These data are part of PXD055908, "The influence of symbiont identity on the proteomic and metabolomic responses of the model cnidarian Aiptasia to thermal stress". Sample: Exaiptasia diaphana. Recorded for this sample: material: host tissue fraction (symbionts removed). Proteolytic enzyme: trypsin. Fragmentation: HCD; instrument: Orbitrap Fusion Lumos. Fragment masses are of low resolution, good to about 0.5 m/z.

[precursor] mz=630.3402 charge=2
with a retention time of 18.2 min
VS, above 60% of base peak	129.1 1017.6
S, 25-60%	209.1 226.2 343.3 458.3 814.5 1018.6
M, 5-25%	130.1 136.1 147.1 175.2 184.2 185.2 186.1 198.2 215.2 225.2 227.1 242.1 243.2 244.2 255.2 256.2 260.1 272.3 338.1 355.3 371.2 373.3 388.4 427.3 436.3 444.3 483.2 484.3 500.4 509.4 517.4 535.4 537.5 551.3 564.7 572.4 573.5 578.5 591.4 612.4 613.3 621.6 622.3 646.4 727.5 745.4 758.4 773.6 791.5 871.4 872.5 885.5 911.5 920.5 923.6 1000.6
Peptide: NKPEQQFQLK (confidence 99%)
Elemental formula: C56H90N16O17
Intensity explained: 47%
Bond coverage: 8 of 9
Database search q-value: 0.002
Species: Exaiptasia diaphana
Observed mass: 1258.666 Da
Residues whose order the peaks leave open: none
What each peak is: 129.1 (y1-H2O), 147.1 (y1), 215.2 (a2), 225.2 (b2-H2O), 226.2 (b2-NH3), 242.1 (y2-H2O), 243.2 (b2), 260.1 (y2), 371.2 (y3-NH3), 388.4 (y3), 509.4 (y8^2), 517.4 (y4-H2O), 535.4 (y4), 573.5 (y9^2), 621.6 (precursor-H2O^2), 646.4 (y5-NH3), 773.6 (y6-H2O), 791.5 (y6), 920.5 (y7), 1000.6 (b8), 1017.6 (y8), 1018.6 (y8 isotope)